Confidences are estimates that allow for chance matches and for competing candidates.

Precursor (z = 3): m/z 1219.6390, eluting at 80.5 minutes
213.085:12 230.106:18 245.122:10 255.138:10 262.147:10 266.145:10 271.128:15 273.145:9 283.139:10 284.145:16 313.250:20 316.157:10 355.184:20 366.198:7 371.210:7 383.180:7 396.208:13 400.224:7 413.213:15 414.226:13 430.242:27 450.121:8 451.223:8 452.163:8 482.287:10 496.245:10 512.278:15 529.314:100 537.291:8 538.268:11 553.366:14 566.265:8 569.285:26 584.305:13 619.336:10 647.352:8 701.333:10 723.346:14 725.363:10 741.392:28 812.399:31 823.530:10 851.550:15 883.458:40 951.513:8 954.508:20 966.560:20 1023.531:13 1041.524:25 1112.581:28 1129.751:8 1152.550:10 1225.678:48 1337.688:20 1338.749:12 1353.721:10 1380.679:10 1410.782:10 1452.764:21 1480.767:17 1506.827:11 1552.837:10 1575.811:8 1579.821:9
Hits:
1) AINDNAADDIRVLVVGNPANTNALIASAAAPDVPASR (90%)
Modifications: none
Theoretical neutral mass: 3655.8918 Da
Precursor error: +0.9 ppm
Share of listed intensity explained: 46%
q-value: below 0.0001
Protein's organism: Corynebacterium glutamicum
Residues the ladder does not order: A1-V14, G16-A23, P31-D32, P34-A35, S36-R37
What each peak is:
245.122,y2-NH3
262.147,y2
283.139,internal-NPA
316.157,y3-NH3
400.224,internal-TNAL
413.213,y4-NH3
430.242,y4
512.278,y5-NH3
529.314,y5
741.392,y7
883.458,y9
954.508,y10
1023.531,y11-H2O
1041.524,y11
1112.581,y12
1152.550,b11-NH3
1225.678,y13
1338.749,y14
1480.767,b14
1579.821,b15

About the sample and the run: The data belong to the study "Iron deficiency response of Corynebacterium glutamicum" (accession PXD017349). Species sampled: Corynebacterium glutamicum ATCC 13032. The sample: strain: ATCC 13032; genotype: wild type; material: cells; medium: glucose minimal medium; time: late exponential phase; treatment: regular iron; dose: 36 µM iron. Digest: trypsin. Run on TripleTOF 6600.